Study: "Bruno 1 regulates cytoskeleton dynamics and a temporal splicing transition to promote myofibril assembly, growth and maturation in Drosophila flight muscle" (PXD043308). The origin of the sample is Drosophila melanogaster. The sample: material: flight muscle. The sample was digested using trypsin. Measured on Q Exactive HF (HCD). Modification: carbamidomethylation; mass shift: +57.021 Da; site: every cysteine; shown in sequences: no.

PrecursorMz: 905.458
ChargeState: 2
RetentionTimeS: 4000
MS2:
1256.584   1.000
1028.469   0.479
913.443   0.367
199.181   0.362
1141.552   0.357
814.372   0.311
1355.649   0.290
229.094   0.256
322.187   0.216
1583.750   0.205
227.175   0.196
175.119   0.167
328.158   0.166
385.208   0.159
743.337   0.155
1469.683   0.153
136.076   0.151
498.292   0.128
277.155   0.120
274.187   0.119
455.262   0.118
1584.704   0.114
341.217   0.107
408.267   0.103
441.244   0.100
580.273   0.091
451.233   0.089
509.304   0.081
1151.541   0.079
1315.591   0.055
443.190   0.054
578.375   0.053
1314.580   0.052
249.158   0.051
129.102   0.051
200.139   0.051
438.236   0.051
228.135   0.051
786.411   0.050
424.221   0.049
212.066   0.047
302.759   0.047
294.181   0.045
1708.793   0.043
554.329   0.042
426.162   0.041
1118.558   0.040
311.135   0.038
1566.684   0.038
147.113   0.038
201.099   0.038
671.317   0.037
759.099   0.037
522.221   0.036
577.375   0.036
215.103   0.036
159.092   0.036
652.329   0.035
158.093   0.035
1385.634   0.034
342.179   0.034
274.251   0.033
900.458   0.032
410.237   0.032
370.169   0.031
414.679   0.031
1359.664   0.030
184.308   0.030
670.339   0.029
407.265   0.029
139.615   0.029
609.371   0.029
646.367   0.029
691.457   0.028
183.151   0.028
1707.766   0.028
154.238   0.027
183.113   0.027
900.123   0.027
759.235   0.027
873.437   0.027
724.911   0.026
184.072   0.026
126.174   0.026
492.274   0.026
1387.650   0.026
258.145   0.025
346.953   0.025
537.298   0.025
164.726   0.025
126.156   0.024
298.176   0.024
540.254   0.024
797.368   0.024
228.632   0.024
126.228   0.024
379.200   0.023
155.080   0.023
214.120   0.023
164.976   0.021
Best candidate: IINNVDIDVAYEEFR
Conf.: very strong, 99%
Competing matches: none
Chemical formula: C81H124N20O27
Monoisotopic mass: 1808.8945 Da
Cleavages seen: 13 of 14
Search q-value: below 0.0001
Protein's organism: Drosophila melanogaster
Neutral mass: 1808.901 Da
Identified fragments: 175.12 -> y1, 322.19 -> y2, 451.23 -> y3, 580.27 -> y4, 743.34 -> y5, 814.37 -> y6, 913.44 -> y7, 1028.47 -> y8, 1141.55 -> y9, 1256.58 -> y10, 1355.65 -> y11, 1469.68 -> y12, 1583.75 -> y13, 227.18 -> b2, 341.22 -> b3, 455.26 -> b4, 554.33 -> b5, 158.09 -> y1-NH3, 438.24 -> b4-NH3, 537.30 -> b5-NH3, 652.33 -> b6-NH3, 199.18 -> a2, 200.14 -> int. IN-CO, 201.10 -> int. NN-CO, 214.12 -> int. NV, 215.10 -> int. VD, 228.14 -> int. IN, 229.09 -> int. NN, 342.18 -> int. INN, 441.24 -> int. INNV, 443.19 -> int. NNVD, 136.08 -> Y immonium